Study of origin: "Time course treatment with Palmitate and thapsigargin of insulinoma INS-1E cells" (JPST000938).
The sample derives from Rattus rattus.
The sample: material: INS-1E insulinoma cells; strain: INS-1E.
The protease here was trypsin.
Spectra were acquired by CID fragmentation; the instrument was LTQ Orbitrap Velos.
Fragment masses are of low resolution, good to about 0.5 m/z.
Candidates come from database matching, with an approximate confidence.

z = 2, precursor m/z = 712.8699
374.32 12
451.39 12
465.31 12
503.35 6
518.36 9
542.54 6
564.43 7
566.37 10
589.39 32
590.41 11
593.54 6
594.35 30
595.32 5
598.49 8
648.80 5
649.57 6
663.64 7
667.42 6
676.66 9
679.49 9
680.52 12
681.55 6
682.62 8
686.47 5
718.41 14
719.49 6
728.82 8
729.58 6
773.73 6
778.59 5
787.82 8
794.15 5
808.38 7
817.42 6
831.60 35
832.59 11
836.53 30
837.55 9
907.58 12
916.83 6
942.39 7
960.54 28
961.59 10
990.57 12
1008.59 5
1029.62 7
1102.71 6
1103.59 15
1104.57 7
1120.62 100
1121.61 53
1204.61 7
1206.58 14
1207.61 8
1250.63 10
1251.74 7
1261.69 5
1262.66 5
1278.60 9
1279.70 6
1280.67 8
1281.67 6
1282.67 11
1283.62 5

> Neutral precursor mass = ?
A neutral mass of 1423.725 Da follows from (m/z − 1.00728) × 2.

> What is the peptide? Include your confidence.
[+304.2054]-C[+57.0215]EIEATLER, 0.99

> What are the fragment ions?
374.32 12 none
451.39 12 none
465.31 12 b1
503.35 6 none
518.36 9 y4
542.54 6 none
564.43 7 none
566.37 10 a2
589.39 32 y5
590.41 11 y5 13C
593.54 6 none
594.35 30 b2
595.32 5 b2 13C
598.49 8 none
648.80 5 none
649.57 6 none
663.64 7 none
667.42 6 none
676.66 9 none
679.49 9 a3
680.52 12 none
681.55 6 none
682.62 8 none
686.47 5 none
718.41 14 y6
719.49 6 y6 13C
728.82 8 none
729.58 6 none
773.73 6 none
778.59 5 none
787.82 8 none
794.15 5 none
808.38 7 none
817.42 6 none
831.60 35 y7
832.59 11 y7 13C
836.53 30 b4
837.55 9 b4 13C
907.58 12 b5
916.83 6 none
942.39 7 none
960.54 28 y8
961.59 10 y8 13C
990.57 12 b6-H2O
1008.59 5 b6
1029.62 7 none
1102.71 6 none
1103.59 15 b7-H2O
1104.57 7 b7-H2O 13C
1120.62 100 none
1121.61 53 none
1204.61 7 none
1206.58 14 none
1207.61 8 none
1250.63 10 b8
1251.74 7 b8 13C
1261.69 5 none
1262.66 5 none
1278.60 9 none
1279.70 6 none
1280.67 8 none
1281.67 6 none
1282.67 11 none
1283.62 5 none

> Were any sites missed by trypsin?
None present.

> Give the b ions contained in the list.
b1, b2, b4, b5, b6 and b8.

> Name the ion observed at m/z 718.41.
The ion y6 accounts for m/z 718.41: the last 6 residues (EATLER), charge 1+.

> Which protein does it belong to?
Mitogen-activated protein kinase kinase kinase 20 (Map3k20, D4AE17, Rattus norvegicus), residues 285 to 293.